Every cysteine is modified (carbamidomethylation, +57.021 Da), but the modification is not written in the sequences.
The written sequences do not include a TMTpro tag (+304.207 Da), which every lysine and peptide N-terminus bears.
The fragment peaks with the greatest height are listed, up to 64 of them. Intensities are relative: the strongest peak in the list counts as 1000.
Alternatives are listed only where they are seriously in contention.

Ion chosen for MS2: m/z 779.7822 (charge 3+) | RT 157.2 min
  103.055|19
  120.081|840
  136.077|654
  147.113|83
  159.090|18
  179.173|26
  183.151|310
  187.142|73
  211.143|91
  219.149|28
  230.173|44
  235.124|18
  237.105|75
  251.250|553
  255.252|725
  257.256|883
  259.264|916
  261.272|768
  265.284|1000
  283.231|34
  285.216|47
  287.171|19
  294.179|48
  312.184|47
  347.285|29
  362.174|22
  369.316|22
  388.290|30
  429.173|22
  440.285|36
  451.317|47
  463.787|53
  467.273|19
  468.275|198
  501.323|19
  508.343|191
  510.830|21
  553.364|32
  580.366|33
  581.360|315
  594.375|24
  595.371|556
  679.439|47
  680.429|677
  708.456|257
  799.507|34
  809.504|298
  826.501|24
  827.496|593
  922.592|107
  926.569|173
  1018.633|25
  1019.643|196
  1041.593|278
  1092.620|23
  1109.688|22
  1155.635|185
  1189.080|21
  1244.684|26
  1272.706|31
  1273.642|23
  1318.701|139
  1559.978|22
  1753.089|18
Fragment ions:
- 451.32: y1 +K
- 508.34: y2 +G
- 595.37: y3 +S
- 708.46: y4 +I
- 809.50: y5 +T
- 922.59: y6 +L
- 1019.64: y7 +P
- 468.28: b1 +Y
- 581.36: b2 +I
- 680.43: b3 +V
- 827.50: b4 +F
- 926.57: b5 +V
- 1041.59: b6 +D
- 1155.64: b7 +N
- 1318.70: b8 +Y
- 501.32: y7-H2O++
- 440.29: a1
- 553.36: a2
- 799.51: a4
- 211.14: int PL
- 120.08: imm(F)
- 136.08: imm(Y)
Best match: YIVFVDNYPLTISGK 99%
Calculated mass: 2336.3277 Da; Intensity explained: 48%; Cleavages seen: 14 of 14

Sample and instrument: Sample origin: Cricetulus griseus. Conditions of this sample: run type: fraction series; strain: CHO-K1 GS; material: cells; extract: tryptic peptides, high pH reversed-phase fraction; fraction: fraction 4. The protease used was trypsin. Acquisition instrument: timsTOF Pro.